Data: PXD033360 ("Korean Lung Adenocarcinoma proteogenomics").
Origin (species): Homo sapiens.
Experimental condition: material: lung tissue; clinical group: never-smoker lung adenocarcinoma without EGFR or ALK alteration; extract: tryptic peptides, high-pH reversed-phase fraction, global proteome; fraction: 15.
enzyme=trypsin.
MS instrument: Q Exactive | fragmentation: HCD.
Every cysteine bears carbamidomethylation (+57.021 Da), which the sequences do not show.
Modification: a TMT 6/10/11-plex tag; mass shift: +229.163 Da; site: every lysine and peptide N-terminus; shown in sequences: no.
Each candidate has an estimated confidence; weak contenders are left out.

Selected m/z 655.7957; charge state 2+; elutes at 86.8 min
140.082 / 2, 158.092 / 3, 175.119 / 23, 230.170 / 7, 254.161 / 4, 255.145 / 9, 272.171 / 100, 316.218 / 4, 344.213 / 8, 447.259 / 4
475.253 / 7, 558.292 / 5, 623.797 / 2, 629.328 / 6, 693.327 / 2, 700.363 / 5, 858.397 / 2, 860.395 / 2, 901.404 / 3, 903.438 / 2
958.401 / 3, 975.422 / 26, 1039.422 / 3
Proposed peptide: NMM[Oxidation]AACDPR (confidence 95%)
Mods: oxidation on M3
Theoretical neutral mass: 1309.5780 Da
Explained intensity: 95%
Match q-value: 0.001
Peak annotations:
y1-NH3	158.092
y1	175.119
cleaved tag	230.170
y2-H2O	254.161
y2-NH3	255.145
y2	272.171
a1	316.218
b1	344.213
a2	447.259
b2	475.253
b3-CH4SO	558.292
precursor-CH4SO^2	623.797
b4-CH4SO	629.328
b4	693.327
b5-CH4SO	700.363
b6-CH4SO	860.395
b7-CH4SO	975.422
b7	1039.422